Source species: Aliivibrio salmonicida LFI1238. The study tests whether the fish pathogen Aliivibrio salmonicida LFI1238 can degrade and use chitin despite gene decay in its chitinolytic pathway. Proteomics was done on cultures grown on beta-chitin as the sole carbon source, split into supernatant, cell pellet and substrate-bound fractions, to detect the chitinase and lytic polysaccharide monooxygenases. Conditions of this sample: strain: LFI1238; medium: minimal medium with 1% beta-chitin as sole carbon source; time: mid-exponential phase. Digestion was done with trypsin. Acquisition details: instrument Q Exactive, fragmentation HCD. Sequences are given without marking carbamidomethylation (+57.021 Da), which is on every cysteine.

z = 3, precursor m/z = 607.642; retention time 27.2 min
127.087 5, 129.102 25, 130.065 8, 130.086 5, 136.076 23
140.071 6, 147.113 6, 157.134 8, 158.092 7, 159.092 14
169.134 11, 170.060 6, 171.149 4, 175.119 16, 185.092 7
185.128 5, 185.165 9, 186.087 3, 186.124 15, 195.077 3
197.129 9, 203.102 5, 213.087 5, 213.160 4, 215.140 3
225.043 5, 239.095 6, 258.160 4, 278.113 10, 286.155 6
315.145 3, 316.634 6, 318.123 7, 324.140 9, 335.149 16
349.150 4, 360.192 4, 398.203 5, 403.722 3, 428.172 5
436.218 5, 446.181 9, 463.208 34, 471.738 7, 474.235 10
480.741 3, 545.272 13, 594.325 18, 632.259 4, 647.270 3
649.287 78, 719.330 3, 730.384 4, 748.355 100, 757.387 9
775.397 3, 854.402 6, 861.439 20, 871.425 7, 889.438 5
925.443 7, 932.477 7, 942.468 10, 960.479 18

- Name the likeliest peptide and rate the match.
  ETGKPVYNAIVWQCR
ID confidence: 0.99
Competing matches: none

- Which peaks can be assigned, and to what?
  y5 at 748.36, y4 at 649.29, y3 at 463.21, imm(Y) at 136.08, y6 at 861.44, b9 at 960.48, b6-H2O at 594.33, y2 at 335.15, y1 at 175.12, internal GK at 186.12, imm(W) at 159.09, internal PVYNA at 545.27, internal PV-CO at 169.13, internal PVYN at 474.24, b9-H2O at 942.47, internal YN at 278.11, internal PV at 197.13, y3-NH3 at 446.18, b7-H2O at 757.39, internal IV-CO at 185.17, internal AI-CO at 157.13, y2-NH3 at 318.12, y1-NH3 at 158.09, b9-H2O²⁺ at 471.74, b8-H2O at 871.43, y7 at 932.48, y4-NH3²⁺ at 316.63, internal VW at 286.16, b4-H2O at 398.20, b2-H2O at 213.09, internal AI at 185.13, b8 at 889.44, a2 at 203.10, b8-H2O²⁺ at 436.22, internal YNA at 349.15, internal PVY at 360.19, internal IV at 213.16, internal VW-CO at 258.16, y4-NH3 at 632.26, internal WQ at 315.15, b9²⁺ at 480.74, internal NA at 186.09, b7 at 775.40

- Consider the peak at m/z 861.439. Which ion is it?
  The m/z 861.439 peak is y6, meaning the last 6 residues (IVWQCR), charge 1+.